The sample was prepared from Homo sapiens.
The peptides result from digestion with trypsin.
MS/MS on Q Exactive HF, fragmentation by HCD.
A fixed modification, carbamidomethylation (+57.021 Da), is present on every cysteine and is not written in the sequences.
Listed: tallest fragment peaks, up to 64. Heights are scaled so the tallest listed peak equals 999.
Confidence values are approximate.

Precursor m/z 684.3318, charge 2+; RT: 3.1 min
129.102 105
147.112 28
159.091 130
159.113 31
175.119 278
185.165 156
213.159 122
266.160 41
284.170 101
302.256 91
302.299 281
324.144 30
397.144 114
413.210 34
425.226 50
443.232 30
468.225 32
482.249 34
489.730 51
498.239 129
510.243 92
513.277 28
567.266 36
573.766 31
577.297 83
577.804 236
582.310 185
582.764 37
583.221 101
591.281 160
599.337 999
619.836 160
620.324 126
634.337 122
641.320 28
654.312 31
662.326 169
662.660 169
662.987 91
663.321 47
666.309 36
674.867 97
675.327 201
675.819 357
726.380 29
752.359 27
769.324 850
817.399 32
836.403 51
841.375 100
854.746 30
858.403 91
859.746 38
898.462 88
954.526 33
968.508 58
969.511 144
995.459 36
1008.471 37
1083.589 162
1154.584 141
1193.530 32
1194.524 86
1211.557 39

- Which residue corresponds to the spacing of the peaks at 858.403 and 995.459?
  Subtraction gives 137.056, which matches the residue mass of histidine (H) (137.059).

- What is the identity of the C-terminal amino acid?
  Arginine, written R.

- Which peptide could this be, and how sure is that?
  1) SVWHGSDPNGRR 99%

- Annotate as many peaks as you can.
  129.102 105 ?
147.112 28 ?
159.091 130 immonium W
159.113 31 a2
175.119 278 y1
185.165 156 ?
213.159 122 ?
266.160 41 ?
284.170 101 ?
302.256 91 ?
302.299 281 ?
324.144 30 int. WH
397.144 114 int. HGSD
413.210 34 ?
425.226 50 int. PNGR
443.232 30 ?
468.225 32 ?
482.249 34 a4
489.730 51 y9-NH3 2+
498.239 129 y9 2+
510.243 92 b4
513.277 28 ?
567.266 36 b5
573.766 31 ?
577.297 83 ?
577.804 236 ?
582.310 185 y5-NH3
582.764 37 y10-NH3 2+
583.221 101 ?
591.281 160 y10 2+
599.337 999 y5
619.836 160 ?
620.324 126 ?
634.337 122 ?
641.320 28 ?
654.312 31 ?
662.326 169 ?
662.660 169 ?
662.987 91 ?
663.321 47 ?
666.309 36 ?
674.867 97 ?
675.327 201 parent-H2O 2+
675.819 357 parent-NH3 2+
726.380 29 ?
752.359 27 ?
769.324 850 b7
817.399 32 ?
836.403 51 ?
841.375 100 y8-NH3
854.746 30 ?
858.403 91 y8
859.746 38 ?
898.462 88 ?
954.526 33 ?
968.508 58 ?
969.511 144 ?
995.459 36 y9
1008.471 37 ?
1083.589 162 ?
1154.584 141 ?
1193.530 32 b11
1194.524 86 ?
1211.557 39 ?

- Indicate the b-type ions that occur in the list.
  b4, b5, b7 and b11.

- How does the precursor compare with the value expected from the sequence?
  The mass error is 0.0 ppm, as the calculated m/z is 684.3318.

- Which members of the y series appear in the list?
  y1, y5, y8, y9 and y10.